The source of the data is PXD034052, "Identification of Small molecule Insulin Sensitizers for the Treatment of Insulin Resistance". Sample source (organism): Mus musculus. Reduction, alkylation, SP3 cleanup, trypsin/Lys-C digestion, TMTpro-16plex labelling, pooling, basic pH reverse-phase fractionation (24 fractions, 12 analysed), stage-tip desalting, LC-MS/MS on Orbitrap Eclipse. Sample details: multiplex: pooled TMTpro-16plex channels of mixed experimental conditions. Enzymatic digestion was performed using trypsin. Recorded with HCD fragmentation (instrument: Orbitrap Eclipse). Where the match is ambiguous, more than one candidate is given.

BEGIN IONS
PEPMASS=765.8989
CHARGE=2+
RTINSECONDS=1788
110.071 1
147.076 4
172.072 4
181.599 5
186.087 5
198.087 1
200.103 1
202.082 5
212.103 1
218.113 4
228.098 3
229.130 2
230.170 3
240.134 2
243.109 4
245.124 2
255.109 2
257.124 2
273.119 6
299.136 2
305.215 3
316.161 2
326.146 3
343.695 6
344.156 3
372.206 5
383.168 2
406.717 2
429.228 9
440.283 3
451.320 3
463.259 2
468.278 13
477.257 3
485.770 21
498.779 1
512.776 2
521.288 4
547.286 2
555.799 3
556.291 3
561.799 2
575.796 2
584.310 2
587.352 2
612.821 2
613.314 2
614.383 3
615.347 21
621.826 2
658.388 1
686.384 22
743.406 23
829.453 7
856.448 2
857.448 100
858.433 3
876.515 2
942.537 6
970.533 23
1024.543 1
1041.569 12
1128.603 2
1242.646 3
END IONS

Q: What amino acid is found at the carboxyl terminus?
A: A (alanine).

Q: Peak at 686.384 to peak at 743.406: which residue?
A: Measured gap 57.022 versus residue mass 57.021: a match to glycine (G).

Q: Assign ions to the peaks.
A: y2 +GA = 147.076 | y3 +A = 218.113 | b1 +(tmtpro)-Y = 468.278 | b2 +F = 615.347 | b3 +A = 686.384 | b4 +G = 743.406 | b5 +N = 857.448 | b6 +L = 970.533 | b7 +A = 1041.569 | b8 +S = 1128.603 | b10 +GG = 1242.646 | y3-H2O = 200.103 | b7-NH3 = 1024.543 | a1 = 440.283 | a2 = 587.352 | a3 = 658.388 | a5 = 829.453 | a6 = 942.537 | internal GN = 172.072 | internal GGA = 186.087 | internal SGG = 202.082 | internal AGN = 243.109 | internal GGAA = 257.124 | internal ASGG = 273.119 | cleaved tag = 305.215

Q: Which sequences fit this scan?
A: (tmtpro)-YFAGNLASGGAAGA
Est. probability: 0.99
Not ruled out: -

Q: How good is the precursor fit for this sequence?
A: The calculated m/z is 765.8972, so the error is +2.2 ppm.

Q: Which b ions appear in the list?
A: b1, b2, b3, b4, b5, b6, b7, b8 and b10.

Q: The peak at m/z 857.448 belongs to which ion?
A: The peak at m/z 857.448 belongs to b5, i.e. the first 5 residues (YFAGN), charge 1+.

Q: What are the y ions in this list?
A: y2 and y3.